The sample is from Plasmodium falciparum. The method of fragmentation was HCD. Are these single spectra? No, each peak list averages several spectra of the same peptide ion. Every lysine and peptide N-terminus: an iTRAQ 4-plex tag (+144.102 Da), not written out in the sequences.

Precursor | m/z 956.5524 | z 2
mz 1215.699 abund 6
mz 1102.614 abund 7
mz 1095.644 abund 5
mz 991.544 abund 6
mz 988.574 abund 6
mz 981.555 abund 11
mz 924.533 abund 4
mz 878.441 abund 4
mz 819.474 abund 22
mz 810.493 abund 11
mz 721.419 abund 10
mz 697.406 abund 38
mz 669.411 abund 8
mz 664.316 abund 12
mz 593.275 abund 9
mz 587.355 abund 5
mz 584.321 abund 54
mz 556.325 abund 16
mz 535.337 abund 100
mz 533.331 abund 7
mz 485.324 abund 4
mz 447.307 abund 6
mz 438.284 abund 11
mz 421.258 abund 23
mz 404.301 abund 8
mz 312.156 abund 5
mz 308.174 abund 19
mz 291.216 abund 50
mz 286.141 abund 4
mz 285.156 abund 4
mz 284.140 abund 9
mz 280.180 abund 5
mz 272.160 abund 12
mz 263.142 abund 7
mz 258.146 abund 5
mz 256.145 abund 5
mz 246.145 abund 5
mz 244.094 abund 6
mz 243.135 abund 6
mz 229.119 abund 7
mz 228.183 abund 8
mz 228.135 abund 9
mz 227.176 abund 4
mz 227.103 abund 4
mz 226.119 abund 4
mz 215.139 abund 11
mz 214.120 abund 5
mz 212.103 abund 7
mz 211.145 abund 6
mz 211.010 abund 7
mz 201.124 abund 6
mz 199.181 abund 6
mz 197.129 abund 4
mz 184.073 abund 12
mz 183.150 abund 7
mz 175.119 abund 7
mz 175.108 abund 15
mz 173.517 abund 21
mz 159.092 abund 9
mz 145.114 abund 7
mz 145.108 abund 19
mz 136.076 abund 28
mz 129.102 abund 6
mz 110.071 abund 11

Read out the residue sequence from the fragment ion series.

The uncharged mass of the precursor at m/z 956.5524 (2+) is 1911.090 Da.

y series, reading in from the C-terminus, initial value water plus a proton (19.018):
y1 291.216: +272.198 = K(+144.10)
y2 438.284: +147.068 = F
y3 535.337: +97.053 = P
y4 721.419: +186.082 = W
y? 988.574: +267.155 = a gap, not read here
y? 1102.614: +114.040 = N
y? 1215.699: +113.085 = L/I
Remainder from the last y ion to MH+: 696.40 = a gap, not read here

b series, read from the N-terminus, starting from a proton (1.007):
b1 308.174: +307.167 = Y with the terminal +144.10
b2 421.258: +113.084 = L/I
b3 584.321: +163.063 = Y
b4 697.406: +113.085 = L/I
b5 810.493: +113.087 = L/I
b6 924.533: +114.040 = N
b7 981.555: +57.022 = G

The complement of y 721.419 lies 210.13 from b 981.555: a gap consistent with L/I + P

The steps fix YLYLLNG{210.13}WPFK, where a mass stands for residues that they leave open. Any L could be I.

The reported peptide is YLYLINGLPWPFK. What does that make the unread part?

The gap of 210.13 is LP, calculated 210.137.
Its calculated mass is 1911.090 Da, and the precursor gives 1911.090.

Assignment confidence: confident, 99%
Marked peaks: y1 = 291.22, y2 = 438.28, y3 = 535.34, y4 = 721.42, y7 = 988.57, y8 = 1102.61, y9 = 1215.70, b1 = 308.17, b2 = 421.26, b3 = 584.32, b4 = 697.41, b5 = 810.49, b6 = 924.53, b7 = 981.56, a1 = 280.18, a3 = 556.33, a4 = 669.41, int LP-CO = 183.15, int LI-CO = 199.18, int LP = 211.15, int LI = 227.18, int IN = 228.14, int PW-CO = 256.15, int PW = 284.14, int ING = 285.16, immonium Y = 136.08, immonium W = 159.09, tag ion = 145.11